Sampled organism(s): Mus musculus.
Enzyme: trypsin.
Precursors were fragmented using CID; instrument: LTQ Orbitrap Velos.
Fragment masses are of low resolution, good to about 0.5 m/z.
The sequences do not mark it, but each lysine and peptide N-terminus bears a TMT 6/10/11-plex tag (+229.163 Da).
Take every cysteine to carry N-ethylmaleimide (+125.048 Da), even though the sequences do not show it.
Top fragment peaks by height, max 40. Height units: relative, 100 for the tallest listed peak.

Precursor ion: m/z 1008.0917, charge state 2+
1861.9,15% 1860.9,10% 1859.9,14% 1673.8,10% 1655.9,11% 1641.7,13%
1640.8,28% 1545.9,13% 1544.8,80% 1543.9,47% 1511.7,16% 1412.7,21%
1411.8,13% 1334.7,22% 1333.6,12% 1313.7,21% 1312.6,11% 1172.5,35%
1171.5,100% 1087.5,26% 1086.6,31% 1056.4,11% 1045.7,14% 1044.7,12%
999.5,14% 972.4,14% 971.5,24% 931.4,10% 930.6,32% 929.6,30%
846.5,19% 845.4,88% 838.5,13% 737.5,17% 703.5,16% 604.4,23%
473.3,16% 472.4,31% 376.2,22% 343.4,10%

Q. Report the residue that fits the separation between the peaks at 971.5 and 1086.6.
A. Gap 115.1: aspartate (D), residue mass 115.0.

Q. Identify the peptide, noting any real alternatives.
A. LEPISSDDLLVVEK
Probability correct: 0.99
Alternative assignments: none in contention

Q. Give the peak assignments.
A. 376.2 -> y1, 604.4 -> y3, 703.5 -> y4, 929.6 -> y6, 1044.7 -> y7, 1333.6 -> y10, 1543.9 -> y12, 343.4 -> b1, 472.4 -> b2, 971.5 -> b7, 1086.6 -> b8, 1411.8 -> b11, 1655.9 -> y13-NH3, 838.5 -> b6-H2O, 972.4 -> b7 isotope, 1087.5 -> b8 isotope

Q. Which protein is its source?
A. Myoferlin (Myof, Q69ZN7), residues 541 to 554.

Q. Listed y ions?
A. y1, y3, y4, y6, y7, y10 and y12.

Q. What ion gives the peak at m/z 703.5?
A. m/z 703.5 represents y4, namely the last 4 residues (VVEK), charge 1+.

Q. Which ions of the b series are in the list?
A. b1, b2, b7, b8 and b11.